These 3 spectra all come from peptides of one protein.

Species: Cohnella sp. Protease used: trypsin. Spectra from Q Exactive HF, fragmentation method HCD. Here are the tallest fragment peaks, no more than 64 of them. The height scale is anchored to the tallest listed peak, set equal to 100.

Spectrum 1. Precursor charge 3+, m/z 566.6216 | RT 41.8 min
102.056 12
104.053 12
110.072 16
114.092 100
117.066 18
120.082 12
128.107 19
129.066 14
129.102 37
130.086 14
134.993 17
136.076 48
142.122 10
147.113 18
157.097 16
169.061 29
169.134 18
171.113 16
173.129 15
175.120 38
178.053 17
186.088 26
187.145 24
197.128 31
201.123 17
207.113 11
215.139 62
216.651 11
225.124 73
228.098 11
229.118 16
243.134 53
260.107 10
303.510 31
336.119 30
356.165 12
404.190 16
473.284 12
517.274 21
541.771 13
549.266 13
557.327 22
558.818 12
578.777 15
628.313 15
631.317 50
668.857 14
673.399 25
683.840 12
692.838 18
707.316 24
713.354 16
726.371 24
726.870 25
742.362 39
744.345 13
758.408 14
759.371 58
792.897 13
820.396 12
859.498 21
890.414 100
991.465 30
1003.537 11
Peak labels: 175.120 y1; 707.316 y6; 820.396 y7; 578.777 y10(2+); 628.313 y11(2+); 692.838 y12(2+); 742.362 y13(2+); 792.897 y14(2+); 215.139 b2; 404.190 y3-17; 683.840 y12-18(2+); 197.128 b2-18; 187.145 a2; 102.056 imm E; 104.053 imm M; 110.072 imm H
Best hit: LTVEVAQHLGDNM(ox)VR
Certainty: 0.90
Alternatives: none

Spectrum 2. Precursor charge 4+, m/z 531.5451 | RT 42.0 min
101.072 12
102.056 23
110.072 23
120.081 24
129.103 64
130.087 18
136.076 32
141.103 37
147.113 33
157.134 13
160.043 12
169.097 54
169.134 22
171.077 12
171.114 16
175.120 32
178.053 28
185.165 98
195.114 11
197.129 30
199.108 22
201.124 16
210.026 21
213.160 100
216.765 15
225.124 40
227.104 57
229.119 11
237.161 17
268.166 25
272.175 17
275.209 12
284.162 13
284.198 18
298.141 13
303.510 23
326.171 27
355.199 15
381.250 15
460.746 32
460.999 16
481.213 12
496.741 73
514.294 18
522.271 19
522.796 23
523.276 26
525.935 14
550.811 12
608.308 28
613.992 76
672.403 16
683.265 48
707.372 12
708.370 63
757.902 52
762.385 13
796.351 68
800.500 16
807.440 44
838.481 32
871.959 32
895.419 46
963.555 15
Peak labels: 147.113 y1; 275.209 y2; 800.500 y8; 963.555 y9; 550.811 y10(2+); 708.370 y13(2+); 757.902 y14(2+); 807.440 y15(2+); 871.959 y16(2+); 613.992 y17(3+); 460.746 y17(4+); 213.160 b2; 284.198 b3; 381.250 b4; 129.103 y1-18; 130.087 y1-17; 185.165 a2; 298.141 internal-APE; 326.171 internal-PEV; 101.072 imm Q; 102.056 imm E; 110.072 imm H; 136.076 imm Y; 460.999 y17(4+)+i
Best hit: VLAPEVVGEEHYAVAQGVKK
Certainty: 0.99
Alternatives: none

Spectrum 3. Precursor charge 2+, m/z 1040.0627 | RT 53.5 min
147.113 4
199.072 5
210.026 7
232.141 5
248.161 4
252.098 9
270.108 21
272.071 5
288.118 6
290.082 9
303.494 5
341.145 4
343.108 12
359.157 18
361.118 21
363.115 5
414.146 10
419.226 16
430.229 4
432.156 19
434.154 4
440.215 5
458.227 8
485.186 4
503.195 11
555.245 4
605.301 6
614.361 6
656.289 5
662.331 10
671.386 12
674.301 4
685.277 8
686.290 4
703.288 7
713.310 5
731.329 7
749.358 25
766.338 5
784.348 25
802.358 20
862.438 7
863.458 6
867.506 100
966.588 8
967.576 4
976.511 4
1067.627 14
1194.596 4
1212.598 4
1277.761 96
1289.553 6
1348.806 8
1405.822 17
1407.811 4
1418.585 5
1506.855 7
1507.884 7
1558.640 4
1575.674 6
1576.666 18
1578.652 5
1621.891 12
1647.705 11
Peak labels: 232.141 y2; 614.361 y6; 671.386 y7; 867.506 y9; 966.588 y10; 1067.627 y11; 1277.761 y13; 1348.806 y14; 1405.822 y15; 1506.855 y16; 1621.891 y17; 288.118 b3; 359.157 b4; 458.227 b5; 674.301 b7; 731.329 b8; 802.358 b9; 1212.598 b13; 270.108 b3-18; 341.145 b4-18; 440.215 b5-18; 555.245 b6-18; 656.289 b7-18; 713.310 b8-18; 784.348 b9-18; 1194.596 b13-18; 430.229 a5
Best hit: GTEAVDTGAPITVPVGPATLGR
Certainty: 0.99
Alternatives: none

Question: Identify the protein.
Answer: ATP synthase subunit beta (atpD, A0ABT6TWT1, Cohnella hashimotonis).

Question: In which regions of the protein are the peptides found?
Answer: LTVEVAQHLGDNMVR (42-56), GTEAVDTGAPITVPVGPATLGR (69-90), VLAPEVVGEEHYAVAQGVKK (348-367).

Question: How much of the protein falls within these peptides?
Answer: 57 of its 468 residues (12%).